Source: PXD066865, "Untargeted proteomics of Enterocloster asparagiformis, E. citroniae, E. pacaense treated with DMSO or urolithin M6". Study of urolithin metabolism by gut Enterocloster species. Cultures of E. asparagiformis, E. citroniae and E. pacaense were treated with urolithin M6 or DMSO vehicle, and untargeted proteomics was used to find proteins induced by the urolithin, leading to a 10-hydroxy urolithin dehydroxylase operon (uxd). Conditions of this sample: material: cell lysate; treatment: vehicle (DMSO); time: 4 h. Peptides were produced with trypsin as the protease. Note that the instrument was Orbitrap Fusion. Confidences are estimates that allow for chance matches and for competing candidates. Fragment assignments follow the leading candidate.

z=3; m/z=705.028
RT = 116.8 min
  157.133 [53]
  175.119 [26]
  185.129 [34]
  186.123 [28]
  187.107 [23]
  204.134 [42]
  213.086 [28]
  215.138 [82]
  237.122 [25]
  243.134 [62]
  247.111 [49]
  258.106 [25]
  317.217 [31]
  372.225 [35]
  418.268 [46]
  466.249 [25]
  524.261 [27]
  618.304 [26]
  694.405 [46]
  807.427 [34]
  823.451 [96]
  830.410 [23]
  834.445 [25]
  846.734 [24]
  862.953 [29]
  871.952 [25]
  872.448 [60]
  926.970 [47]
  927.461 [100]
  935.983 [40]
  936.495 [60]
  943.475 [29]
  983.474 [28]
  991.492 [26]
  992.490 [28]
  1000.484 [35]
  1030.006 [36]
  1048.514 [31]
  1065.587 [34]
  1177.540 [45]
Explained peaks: 204.134 y2, 317.217 y3, 418.268 y4, 694.405 y6, 823.451 y7, 1065.587 y9, 807.427 y14²⁺, 871.952 y15²⁺, 935.983 y16²⁺, 1000.484 y17²⁺, 243.134 b2, 1048.514 b9, 1177.540 b10, 186.123 y2-H2O, 187.107 y2-NH3, 862.953 y15-H2O²⁺, 926.970 y16-H2O²⁺, 927.461 y16-NH3²⁺, 991.492 y17-H2O²⁺, 215.138 a2
Interpretation: LEQEGKSFEELEYLTLGK, 99%
Bond coverage: 11 of 17 | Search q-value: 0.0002 | Observed mass: 2112.062 Da | Order not shown by the fragments: G5-E9, Y13-L14, G17-K18